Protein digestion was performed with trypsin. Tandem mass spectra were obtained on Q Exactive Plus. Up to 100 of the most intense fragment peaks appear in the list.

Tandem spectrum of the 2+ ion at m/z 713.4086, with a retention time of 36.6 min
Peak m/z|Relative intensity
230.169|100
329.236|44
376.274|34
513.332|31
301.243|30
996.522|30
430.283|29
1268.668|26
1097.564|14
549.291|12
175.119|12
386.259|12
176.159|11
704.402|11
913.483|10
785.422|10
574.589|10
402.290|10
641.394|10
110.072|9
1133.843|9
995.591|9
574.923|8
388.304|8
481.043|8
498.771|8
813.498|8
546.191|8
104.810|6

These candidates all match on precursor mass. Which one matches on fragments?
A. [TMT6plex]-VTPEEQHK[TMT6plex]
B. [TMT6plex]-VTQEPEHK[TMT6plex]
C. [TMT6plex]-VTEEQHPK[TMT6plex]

A

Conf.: very strong
Fragment assignments:
110.072: Imm-H
230.169: cleaved tag
301.243: a1
329.236: b1
376.274: y1
402.290: a2
430.283: b2
498.771: y6^2+
513.332: y2
549.291: y7^2+
641.394: y3
704.402: precursor-18^2+
785.422: b5
913.483: b6
996.522: y6
1097.564: y7